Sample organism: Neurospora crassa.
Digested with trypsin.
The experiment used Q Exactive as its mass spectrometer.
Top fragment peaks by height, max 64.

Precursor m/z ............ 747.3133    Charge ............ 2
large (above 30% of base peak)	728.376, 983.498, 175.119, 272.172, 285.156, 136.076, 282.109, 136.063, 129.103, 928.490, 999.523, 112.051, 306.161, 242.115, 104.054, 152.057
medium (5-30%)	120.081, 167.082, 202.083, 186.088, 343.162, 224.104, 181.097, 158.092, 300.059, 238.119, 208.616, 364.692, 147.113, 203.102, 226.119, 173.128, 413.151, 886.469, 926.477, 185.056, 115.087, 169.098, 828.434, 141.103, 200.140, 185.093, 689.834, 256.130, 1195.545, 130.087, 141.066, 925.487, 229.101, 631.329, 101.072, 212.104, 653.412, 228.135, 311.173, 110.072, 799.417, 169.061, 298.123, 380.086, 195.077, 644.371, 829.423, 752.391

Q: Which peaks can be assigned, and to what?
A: 175.119: y_1; 306.161: y_2; 631.329: y_5; 728.376: y_6; 364.692: y_6(2+); 799.417: y_7; 983.498: y_9; 229.101: b_2; 158.092: y_1-17; 298.123: b_3-98; 413.151: b_4-98; 238.119: PSA-18 internal; 256.130: PSA internal; 380.086: PS(+79.97)D internal; 104.054: imm(M)

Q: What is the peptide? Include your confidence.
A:
1) MPS(+79.97)DPSAPPVEMR	high, 99%

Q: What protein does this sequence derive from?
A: Phosphoglycerate mutase family domain-containing protein (NCU01845, V5IN65), residues 254 to 266.

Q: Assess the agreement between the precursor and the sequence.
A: That is an error of +1.9 ppm, since the calculated m/z is 747.3119.

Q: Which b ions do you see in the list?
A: b2.